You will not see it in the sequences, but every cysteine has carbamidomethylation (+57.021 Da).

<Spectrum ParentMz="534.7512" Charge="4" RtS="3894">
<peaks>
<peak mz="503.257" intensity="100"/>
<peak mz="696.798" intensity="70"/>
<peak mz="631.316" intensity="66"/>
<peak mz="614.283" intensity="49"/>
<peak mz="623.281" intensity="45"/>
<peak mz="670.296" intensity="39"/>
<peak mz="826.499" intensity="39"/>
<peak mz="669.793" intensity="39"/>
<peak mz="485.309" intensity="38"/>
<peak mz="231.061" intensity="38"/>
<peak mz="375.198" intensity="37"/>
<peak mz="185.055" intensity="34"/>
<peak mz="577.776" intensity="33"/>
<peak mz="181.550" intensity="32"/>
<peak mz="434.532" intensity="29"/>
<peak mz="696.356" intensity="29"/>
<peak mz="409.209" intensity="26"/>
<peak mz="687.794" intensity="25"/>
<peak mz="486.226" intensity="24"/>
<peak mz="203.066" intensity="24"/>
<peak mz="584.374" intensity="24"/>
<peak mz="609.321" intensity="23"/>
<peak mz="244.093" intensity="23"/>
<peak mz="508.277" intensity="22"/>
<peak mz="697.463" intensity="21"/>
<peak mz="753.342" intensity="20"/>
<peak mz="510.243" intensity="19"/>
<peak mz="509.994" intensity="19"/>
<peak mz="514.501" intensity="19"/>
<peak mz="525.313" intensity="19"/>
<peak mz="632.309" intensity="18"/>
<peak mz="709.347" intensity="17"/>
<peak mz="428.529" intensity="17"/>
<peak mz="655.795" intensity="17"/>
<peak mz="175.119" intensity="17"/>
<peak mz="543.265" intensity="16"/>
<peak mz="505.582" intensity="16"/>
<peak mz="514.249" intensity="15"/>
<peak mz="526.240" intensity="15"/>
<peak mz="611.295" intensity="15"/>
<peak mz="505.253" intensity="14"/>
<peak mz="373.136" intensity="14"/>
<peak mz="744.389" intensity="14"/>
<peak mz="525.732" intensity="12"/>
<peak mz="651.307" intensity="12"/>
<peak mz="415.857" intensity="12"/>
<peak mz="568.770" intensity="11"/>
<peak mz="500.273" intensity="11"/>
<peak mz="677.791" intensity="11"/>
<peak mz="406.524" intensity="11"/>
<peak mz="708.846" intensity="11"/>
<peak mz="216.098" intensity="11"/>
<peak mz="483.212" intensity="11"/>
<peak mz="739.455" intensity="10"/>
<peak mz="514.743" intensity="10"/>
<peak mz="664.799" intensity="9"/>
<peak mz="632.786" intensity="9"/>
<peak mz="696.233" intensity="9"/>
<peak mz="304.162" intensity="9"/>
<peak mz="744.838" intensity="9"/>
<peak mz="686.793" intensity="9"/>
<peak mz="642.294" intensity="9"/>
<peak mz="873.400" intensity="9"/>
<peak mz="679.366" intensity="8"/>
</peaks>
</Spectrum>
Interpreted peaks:
m/z 175.119: y1
m/z 304.162: y2
m/z 375.198: y3
m/z 503.257: y4
m/z 631.316: y5
m/z 526.240: y8++
m/z 543.265: b9++
m/z 623.281: b10++
m/z 415.857: b10+++
m/z 696.798: b11++
m/z 753.342: b12++
m/z 486.226: y4-NH3
m/z 614.283: y5-NH3
m/z 873.400: y14-H2O++
m/z 687.794: b11-H2O++
Ranked matches:
* EKDDIQRAECM(+15.99)LQQAER: 99%
Modified residues: oxidation on M11
Formula: C84H142N28O33S2
Error: +1.0 ppm
Cleavages seen: 8 of 16
Source protein: Plastin-2 (Lcp1, Q61233)

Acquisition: Taxon: Mus musculus. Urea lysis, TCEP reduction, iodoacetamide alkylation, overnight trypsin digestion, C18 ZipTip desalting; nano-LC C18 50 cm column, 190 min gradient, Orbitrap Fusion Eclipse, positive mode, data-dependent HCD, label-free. Experimental condition: strain: immortalized bone-marrow-derived macrophages (iBMDM); material: cells; genotype: wild type; treatment: Pam3CSK4 priming then transfected Kdo2-lipid A (double stimulation); time: 6 h priming then 24 h transfection. The sample was digested using trypsin. The experiment used HCD for fragmentation.